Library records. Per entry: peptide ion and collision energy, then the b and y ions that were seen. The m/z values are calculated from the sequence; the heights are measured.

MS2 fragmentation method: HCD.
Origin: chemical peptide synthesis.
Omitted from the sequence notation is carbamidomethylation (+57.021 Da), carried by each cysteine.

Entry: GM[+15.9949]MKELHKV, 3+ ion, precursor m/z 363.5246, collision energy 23
192.124 (I=16) = y3^2+
205.064 (I=17) = b2
246.181 (I=30) = y2
248.666 (I=45) = y4^2+
377.235 (I=25) = y6^2+
383.240 (I=36) = y3
442.755 (I=100) = y7^2+
486.244 (I=21) = b8^2+
516.272 (I=16) = y8^2+
593.242 (I=26) = b5
625.367 (I=21) = y5

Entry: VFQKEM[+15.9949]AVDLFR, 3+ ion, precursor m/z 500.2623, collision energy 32
175.119 (I=31) = y1
218.139 (I=1) = y3^2+
247.144 (I=23) = b2
275.653 (I=1) = y4^2+
322.187 (I=18) = y2
325.187 (I=1) = y5^2+
375.203 (I=3) = b3
390.191 (I=3) = b6^2+
425.710 (I=2) = b7^2+
434.223 (I=2) = y7^2+
435.271 (I=68) = y3
498.745 (I=1) = y8^2+
503.298 (I=1) = b4
550.298 (I=100) = y4
562.792 (I=74) = y9^2+
626.821 (I=23) = y10^2+
649.367 (I=36) = y5
700.356 (I=52) = y11^2+
720.404 (I=37) = y6
779.376 (I=2) = b6
850.413 (I=7) = b7
867.439 (I=19) = y7
996.482 (I=31) = y8
1124.577 (I=14) = y9

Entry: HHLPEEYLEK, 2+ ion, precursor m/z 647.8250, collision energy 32
147.113 (I=15) = y1
275.125 (I=77) = b2
276.155 (I=14) = y2
372.177 (I=5) = b6^2+
388.209 (I=26) = b3
389.239 (I=9) = y3
453.709 (I=8) = b7^2+
510.251 (I=1) = b8^2+
510.766 (I=1) = y8^2+
552.303 (I=12) = y4
574.772 (I=1) = b9^2+
579.295 (I=33) = y9^2+
614.305 (I=3) = b5
681.345 (I=9) = y5
743.347 (I=14) = b6
810.388 (I=3) = y6
906.410 (I=19) = b7
907.441 (I=100) = y7
1019.495 (I=10) = b8
1020.525 (I=60) = y8
1148.537 (I=7) = b9
1157.584 (I=13) = y9

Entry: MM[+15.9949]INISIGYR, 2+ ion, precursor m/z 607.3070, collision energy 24
175.119 (I=7) = y1
279.083 (I=66) = b2
338.182 (I=5) = y2
392.167 (I=20) = b3
395.204 (I=51) = y3
506.210 (I=17) = b4
508.288 (I=19) = y4
541.787 (I=21) = y9^2+
595.320 (I=62) = y5
619.294 (I=22) = b5
706.326 (I=4) = b6
708.404 (I=20) = y6
819.410 (I=6) = b7
822.447 (I=50) = y7
935.531 (I=100) = y8
1082.566 (I=9) = y9

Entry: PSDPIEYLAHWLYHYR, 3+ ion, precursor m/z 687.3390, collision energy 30
175.119 (I=12) = y1
185.092 (I=28) = b2
300.119 (I=58) = b3
338.182 (I=10) = y2
397.172 (I=4) = b4
469.238 (I=1) = y6^2+
475.241 (I=18) = y3
510.256 (I=5) = b5
537.767 (I=20) = y7^2+
562.275 (I=9) = b10^2+
573.286 (I=9) = y8^2+
629.828 (I=6) = y9^2+
638.305 (I=33) = y4
639.298 (I=16) = b6
711.359 (I=15) = y10^2+
711.856 (I=16) = b12^2+
751.389 (I=37) = y5
775.881 (I=22) = y11^2+
802.362 (I=8) = b7
832.423 (I=13) = y12^2+
880.949 (I=100) = y13^2+
915.446 (I=3) = b8
937.468 (I=51) = y6
938.462 (I=58) = y14^2+
981.979 (I=42) = y15^2+
986.483 (I=5) = b9
1074.527 (I=37) = y7
1145.564 (I=29) = y8
1258.648 (I=13) = y9
1421.711 (I=8) = y10
1422.705 (I=8) = b12
1550.754 (I=6) = y11